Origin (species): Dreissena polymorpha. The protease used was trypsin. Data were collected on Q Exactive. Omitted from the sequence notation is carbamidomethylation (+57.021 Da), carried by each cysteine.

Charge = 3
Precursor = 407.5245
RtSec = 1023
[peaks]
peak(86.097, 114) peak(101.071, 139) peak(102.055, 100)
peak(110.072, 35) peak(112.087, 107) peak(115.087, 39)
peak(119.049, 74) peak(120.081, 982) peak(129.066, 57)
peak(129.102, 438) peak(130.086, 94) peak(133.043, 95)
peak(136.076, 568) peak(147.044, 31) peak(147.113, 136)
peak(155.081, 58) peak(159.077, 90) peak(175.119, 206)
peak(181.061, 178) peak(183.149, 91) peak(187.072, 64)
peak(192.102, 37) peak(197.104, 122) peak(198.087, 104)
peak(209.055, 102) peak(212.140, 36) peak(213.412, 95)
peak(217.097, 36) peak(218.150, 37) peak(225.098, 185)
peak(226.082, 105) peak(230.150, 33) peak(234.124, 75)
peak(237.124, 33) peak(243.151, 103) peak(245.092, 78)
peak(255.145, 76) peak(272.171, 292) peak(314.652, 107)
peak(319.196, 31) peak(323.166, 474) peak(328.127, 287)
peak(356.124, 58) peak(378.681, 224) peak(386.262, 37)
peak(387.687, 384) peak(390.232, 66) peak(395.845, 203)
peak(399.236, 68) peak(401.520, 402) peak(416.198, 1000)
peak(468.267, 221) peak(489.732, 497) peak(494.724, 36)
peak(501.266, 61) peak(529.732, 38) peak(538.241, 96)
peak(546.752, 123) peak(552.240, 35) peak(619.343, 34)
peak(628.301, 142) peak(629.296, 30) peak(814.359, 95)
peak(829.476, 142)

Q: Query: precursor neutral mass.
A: By the relation M = (m/z − 1.00728) × 3, M is 1219.552 Da.

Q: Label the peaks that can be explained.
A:
y1 +R: 175.119
y2 +P: 272.171
y4^2 +GR: 243.151
y5^2 +C: 323.166
y6^2 +E: 387.687
y7^2 +G: 416.198
y8^2 +F: 489.732
y9^2 +N: 546.752
y2-17: 255.145
y4-17: 468.267
y5-17: 628.301
y5-17^2: 314.652
y6-18^2: 378.681
y7-17: 814.359
y9-17^2: 538.241
b2-18: 225.098
b2-17: 226.082
a1: 101.071
prec-18^3: 401.520
int. GE-28: 159.077
int. GE: 187.072
imm. E: 102.055
imm. R-17: 112.087
imm. F: 120.081
imm. C(cam): 133.043

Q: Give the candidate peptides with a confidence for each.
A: QNFGECGRPR
Assignment confidence: 99%

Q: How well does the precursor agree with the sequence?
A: theoretical_mz=407.5245; error=0.0 ppm.

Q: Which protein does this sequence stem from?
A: alpha-mannosidase (DPMN_035724, A0A9D4M9P2), residues 474 to 483.

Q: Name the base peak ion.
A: The peak at m/z 416.198 belongs to y7^2, i.e. the last 7 residues (GECGRPR), charge 2+.

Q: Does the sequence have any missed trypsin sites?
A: Missed sites: 0.